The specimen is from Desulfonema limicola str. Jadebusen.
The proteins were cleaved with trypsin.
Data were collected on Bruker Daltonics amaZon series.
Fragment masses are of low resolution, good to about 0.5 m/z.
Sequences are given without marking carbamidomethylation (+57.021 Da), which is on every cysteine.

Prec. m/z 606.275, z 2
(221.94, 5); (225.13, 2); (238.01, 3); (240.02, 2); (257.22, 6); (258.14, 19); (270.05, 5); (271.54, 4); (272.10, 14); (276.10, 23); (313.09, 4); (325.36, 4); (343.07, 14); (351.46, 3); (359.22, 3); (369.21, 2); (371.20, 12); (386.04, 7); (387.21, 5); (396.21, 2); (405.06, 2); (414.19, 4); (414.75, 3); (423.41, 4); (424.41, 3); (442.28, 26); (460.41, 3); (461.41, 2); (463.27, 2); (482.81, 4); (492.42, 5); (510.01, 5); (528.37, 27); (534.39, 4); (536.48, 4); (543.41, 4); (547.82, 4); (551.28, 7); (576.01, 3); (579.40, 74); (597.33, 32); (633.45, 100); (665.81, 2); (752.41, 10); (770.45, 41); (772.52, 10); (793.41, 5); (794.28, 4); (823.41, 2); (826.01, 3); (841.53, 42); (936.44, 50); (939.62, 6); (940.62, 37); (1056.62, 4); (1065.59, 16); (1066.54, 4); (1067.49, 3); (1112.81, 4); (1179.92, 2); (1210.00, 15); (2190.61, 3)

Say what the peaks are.
276.10  y2 +EK
536.48  y4 +ME
633.45  y5 +P
770.45  y6 +H
386.04  y6^2+
841.53  y7 +A
940.62  y8 +V
528.37  y9^2+ +D
272.10  b3 +VGD
371.20  b4 +V
442.28  b5 +A
579.40  b6 +H
936.44  b9 +PME
1065.59  b10 +E
258.14  y2-H2O
752.41  y6-H2O
823.41  y7-H2O
547.82  y10-H2O^2+
343.07  a4
597.33  p-H2O^2+
1066.54  b10 isotope

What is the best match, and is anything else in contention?
VGDVAHPMEEK, 99%